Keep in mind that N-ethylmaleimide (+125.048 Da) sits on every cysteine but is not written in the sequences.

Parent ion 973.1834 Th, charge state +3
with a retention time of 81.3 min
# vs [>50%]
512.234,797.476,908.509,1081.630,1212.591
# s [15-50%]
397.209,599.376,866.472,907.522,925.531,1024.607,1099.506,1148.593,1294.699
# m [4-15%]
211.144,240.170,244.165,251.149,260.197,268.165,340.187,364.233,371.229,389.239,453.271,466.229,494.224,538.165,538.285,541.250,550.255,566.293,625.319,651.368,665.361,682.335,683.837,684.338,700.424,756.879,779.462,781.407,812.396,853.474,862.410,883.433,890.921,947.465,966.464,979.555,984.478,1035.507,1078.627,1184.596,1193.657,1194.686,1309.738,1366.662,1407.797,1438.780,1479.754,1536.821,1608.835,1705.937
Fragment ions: 260.197 -> y(2) +LK | 389.239 -> y(3) +E | 599.376 -> y(5) +PL | 700.424 -> y(6) +T | 797.476 -> y(7) +P | 925.531 -> y(8) +Q | 1024.607 -> y(9) +V | 1081.630 -> y(10) +G | 1309.738 -> y(12) +DL | 1438.780 -> y(13) +E | 1705.937 -> y(16) +PGL | 853.474 -> y(16)^2+ | 251.149 -> b(2) +IH | 364.233 -> b(3) +I | 566.293 -> b(5) +SD | 665.361 -> b(6) +V | 812.396 -> b(7) +M[+15.9949] | 883.433 -> b(8) +A | 984.478 -> b(9) +T | 1099.506 -> b(10) +D | 550.255 -> b(10)^2+ | 1212.591 -> b(11) +L | 1366.662 -> b(13) +PG | 683.837 -> b(13)^2+ | 1479.754 -> b(14) +L | 862.410 -> b(16)^2+ +ED | 947.465 -> b(18)^2+ +LG | 371.229 -> y(3)-18 | 779.462 -> y(7)-18 | 907.522 -> y(8)-18 | 908.509 -> y(8)-17 | 966.464 -> b(9)-18 | 1035.507 -> b(10)-64 | 541.250 -> b(10)-18^2+ | 1148.593 -> b(11)-64 | 1184.596 -> a(11) | 211.144 -> int. LP | 268.165 -> int. LPG | 340.187 -> int. PLE | 397.209 -> int. PGLE | 453.271 -> int. PLEL | 512.234 -> int. PGLED | 538.285 -> int. PTPLE | 625.319 -> int. PGLEDL | 651.368 -> int. PTPLEL | 684.338 -> b(13)^2+ 13C
Peptide call: IHISDVM[+15.9949]ATDLPGLEDLGVQPTPLELK, 99%
Modified residues: oxidation on M7 | Error: +4.4 ppm | Bond coverage: 21 of 26 | Measured neutral mass: 2916.528 Da | Order not shown by the fragments: I1-H2, S4-D5, P12-G13, P23-L24, L26-K27

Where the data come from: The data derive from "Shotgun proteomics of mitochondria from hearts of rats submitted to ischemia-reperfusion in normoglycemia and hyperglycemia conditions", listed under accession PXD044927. Taxon: Rattus norvegicus. Study of how hyperglycemia affects heart sensitivity to ischemia-reperfusion. Isolated rat hearts were perfused ex vivo with normoglycemic or hyperglycemic Krebs-Henseleit buffer and submitted to ischemia-reperfusion, and cardiac mitochondria were analysed by label-free shotgun proteomics. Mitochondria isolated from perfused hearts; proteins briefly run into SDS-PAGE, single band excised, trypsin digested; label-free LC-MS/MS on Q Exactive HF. Digested with trypsin. MS instrument: Q Exactive HF.